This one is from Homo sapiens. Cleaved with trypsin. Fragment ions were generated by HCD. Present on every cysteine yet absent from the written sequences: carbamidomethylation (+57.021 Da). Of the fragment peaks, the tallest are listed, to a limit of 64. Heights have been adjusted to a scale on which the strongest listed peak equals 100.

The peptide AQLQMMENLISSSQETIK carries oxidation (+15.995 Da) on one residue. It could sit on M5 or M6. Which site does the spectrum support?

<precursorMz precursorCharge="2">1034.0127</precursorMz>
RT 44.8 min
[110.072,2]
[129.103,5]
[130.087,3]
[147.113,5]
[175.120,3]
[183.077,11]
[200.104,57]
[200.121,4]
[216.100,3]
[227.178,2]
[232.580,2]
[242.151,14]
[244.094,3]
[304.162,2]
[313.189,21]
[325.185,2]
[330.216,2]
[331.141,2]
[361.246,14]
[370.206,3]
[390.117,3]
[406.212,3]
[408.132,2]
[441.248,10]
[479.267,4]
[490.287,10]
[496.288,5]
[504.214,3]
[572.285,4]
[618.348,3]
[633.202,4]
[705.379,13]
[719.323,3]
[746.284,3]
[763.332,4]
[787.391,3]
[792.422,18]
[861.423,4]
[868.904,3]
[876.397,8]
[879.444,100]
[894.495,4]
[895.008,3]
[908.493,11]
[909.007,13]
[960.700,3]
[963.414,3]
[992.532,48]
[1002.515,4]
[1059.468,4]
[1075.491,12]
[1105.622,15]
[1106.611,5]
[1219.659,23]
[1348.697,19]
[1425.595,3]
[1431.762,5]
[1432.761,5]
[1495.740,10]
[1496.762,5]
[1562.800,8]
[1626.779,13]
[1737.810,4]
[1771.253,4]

Judged by b(5) at 572.285 and y(13) at 1495.740, the fit is to M6 and not to M5. The modification lies on M6, hence AQLQMM(+15.99)ENLISSSQETIK.

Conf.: 99%
Annotated peaks:
- 147.113: y(1)
- 361.246: y(3)
- 490.287: y(4)
- 618.348: y(5)
- 705.379: y(6)
- 792.422: y(7)
- 879.444: y(8)
- 992.532: y(9)
- 1105.622: y(10)
- 1219.659: y(11)
- 1348.697: y(12)
- 1495.740: y(13)
- 1626.779: y(14)
- 200.104: b(2)
- 313.189: b(3)
- 441.248: b(4)
- 572.285: b(5)
- 719.323: b(6)
- 1075.491: b(9)
- 129.103: y(1)-H2O
- 130.087: y(1)-NH3
- 1737.810: y(15)-NH3
- 183.077: b(2)-NH3
- 216.100: SQ internal
- 227.178: LI internal
- 242.151: QL internal
- 244.094: EN internal
- 504.214: M(+15.99)ENL internal